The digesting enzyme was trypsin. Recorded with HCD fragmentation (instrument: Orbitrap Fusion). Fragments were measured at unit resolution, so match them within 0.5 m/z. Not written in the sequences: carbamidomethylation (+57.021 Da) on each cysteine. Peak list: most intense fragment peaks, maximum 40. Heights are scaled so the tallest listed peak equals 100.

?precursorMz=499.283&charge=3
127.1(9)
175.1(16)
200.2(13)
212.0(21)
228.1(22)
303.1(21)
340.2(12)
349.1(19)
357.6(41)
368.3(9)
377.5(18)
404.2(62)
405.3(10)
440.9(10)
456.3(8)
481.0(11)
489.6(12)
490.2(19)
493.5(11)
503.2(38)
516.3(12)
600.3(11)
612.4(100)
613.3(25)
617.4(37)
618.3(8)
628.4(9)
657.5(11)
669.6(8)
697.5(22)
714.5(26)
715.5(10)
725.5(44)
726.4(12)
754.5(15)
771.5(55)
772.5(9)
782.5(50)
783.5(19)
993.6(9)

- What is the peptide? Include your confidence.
  1. NRIDLIGPNVTGAR (confidence 0.99)

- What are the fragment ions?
  612.4 b5; 404.2 y4; 771.5 y8; 782.5 b7; 725.5 b6; 357.6 y7 2+; 503.2 y5; 617.4 y6; 714.5 y7; 697.5 a6 or y7-NH3; 228.1 y2-H2O; 303.1 y3; 783.5 b7 13C; 377.5 y8-H2O 2+; 175.1 y1; 754.5 y8-NH3 or a7; 726.4 b6 13C; 493.5 precursor-H2O 3+; 600.3 y6-NH3; 715.5 y7 13C; 405.3 y4 13C; 993.6 b9; 772.5 y8 13C; 618.3 y6 13C